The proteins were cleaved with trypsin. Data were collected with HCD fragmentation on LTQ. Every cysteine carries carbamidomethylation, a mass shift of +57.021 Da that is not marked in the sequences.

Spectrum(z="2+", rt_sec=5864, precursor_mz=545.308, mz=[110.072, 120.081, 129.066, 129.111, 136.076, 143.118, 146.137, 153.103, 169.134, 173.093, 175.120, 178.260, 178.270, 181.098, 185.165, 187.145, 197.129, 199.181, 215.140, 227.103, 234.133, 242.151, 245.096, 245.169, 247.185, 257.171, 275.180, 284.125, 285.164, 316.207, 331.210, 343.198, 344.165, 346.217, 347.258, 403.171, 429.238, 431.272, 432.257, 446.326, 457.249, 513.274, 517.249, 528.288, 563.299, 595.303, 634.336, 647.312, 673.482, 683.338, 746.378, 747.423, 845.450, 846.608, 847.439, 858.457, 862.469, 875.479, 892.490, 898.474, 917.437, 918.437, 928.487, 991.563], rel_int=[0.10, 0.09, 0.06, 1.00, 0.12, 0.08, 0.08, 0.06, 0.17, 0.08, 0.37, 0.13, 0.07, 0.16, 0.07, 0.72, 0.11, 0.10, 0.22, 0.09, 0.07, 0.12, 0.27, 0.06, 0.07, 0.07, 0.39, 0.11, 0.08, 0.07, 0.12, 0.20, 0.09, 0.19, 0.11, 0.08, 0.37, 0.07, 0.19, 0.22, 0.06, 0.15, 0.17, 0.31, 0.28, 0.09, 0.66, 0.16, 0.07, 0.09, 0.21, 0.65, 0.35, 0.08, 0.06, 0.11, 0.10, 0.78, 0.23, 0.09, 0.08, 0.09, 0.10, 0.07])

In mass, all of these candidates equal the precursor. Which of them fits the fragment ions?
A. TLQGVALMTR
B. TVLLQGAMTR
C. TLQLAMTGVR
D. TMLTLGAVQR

C fits best. b and y ions that find a matching peak: 5 for A, 1 for B, 9 for C and 1 for D.

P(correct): 99%
Ions assigned: y(1) = 175.120, a(2) = 187.145, b(2)-H2O = 197.129, b(2) = 215.140, internal LQ = 242.151, y(3) = 331.210, b(3) = 343.198, y(8)-H2O^2 = 429.238, y(4) = 432.257, y(5) = 563.299, y(6) = 634.336, y(7) = 747.423, y(8)-NH3 = 858.457, y(8) = 875.479, b(9)-NH3 = 898.474